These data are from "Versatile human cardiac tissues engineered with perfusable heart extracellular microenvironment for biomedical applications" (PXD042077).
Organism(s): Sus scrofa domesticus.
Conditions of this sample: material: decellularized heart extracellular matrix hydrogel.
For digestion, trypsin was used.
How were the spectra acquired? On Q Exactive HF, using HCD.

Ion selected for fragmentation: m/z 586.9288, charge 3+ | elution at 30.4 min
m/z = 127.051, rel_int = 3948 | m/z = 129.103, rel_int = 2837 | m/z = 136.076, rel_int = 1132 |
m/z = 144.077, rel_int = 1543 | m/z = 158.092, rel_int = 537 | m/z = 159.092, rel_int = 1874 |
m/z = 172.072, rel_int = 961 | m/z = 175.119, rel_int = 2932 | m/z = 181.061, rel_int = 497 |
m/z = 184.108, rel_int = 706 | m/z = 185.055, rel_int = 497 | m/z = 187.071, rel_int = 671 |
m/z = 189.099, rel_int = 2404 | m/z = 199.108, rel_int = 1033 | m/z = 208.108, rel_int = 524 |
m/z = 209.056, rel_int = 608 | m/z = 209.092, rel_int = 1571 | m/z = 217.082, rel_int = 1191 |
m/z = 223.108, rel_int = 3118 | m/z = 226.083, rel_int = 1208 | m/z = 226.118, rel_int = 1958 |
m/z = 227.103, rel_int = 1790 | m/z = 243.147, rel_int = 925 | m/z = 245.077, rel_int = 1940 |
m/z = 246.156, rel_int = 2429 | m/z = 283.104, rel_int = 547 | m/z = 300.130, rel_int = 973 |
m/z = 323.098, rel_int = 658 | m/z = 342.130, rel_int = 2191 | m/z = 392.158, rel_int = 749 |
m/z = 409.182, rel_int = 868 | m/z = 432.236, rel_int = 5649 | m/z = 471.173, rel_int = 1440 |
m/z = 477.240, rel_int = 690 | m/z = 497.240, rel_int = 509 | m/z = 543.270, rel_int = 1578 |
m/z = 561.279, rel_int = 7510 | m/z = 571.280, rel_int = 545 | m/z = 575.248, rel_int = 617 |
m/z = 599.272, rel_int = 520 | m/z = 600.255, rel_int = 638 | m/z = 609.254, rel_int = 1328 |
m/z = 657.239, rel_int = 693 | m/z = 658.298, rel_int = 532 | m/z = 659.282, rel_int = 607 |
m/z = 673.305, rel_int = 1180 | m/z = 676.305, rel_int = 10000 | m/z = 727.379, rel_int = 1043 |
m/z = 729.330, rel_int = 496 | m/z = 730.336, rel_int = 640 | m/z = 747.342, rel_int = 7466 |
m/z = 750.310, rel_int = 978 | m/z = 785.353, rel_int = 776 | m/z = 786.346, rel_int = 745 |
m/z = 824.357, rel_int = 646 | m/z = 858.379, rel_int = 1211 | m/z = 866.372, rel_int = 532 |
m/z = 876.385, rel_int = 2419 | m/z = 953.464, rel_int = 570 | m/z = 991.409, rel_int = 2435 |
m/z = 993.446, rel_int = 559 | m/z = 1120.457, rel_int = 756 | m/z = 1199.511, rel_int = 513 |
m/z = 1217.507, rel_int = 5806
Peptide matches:
  (+57.02)-NQNKPEDEADEWAR - 0.90
PTMs: carbamidomethylation on the N-terminus
Error: +2.3 ppm
Explained intensity: 72%
Cleavages seen: 13 of 13
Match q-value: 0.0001
Precursor neutral mass: 1757.765 Da
Fragment annotation: 144.077 [a1] | 158.092 [y1-NH3] | 159.092 [immonium W] | 172.072 [b1] | 175.119 [y1] | 187.071 [internal-AD] | 199.108 [internal-PE-CO] | 208.108 [y3-NH3++] | 209.092 [internal-PE-H2O] | 217.082 [internal-ED-CO] | 227.103 [internal-PE] | 243.147 [internal-NK] | 245.077 [internal-ED] | 246.156 [y2] | 283.104 [b2-NH3] | 300.130 [b2] | 342.130 [internal-PED] | 432.236 [y3] | 471.173 [internal-PEDE] | 543.270 [y4-H2O] | 561.279 [y4] | 600.255 [y10-H2O++] | 609.254 [y10++] | 657.239 [internal-PEDEAD] | 658.298 [y5-H2O] | 659.282 [y5-NH3] | 673.305 [y11++] | 676.305 [y5] | 729.330 [y6-H2O] | 747.342 [y6] | 785.353 [y13-H2O++] | 858.379 [y7-H2O] | 866.372 [b7-NH3] | 876.385 [y7] | 991.409 [y8] | 1120.457 [y9] | 1217.507 [y10]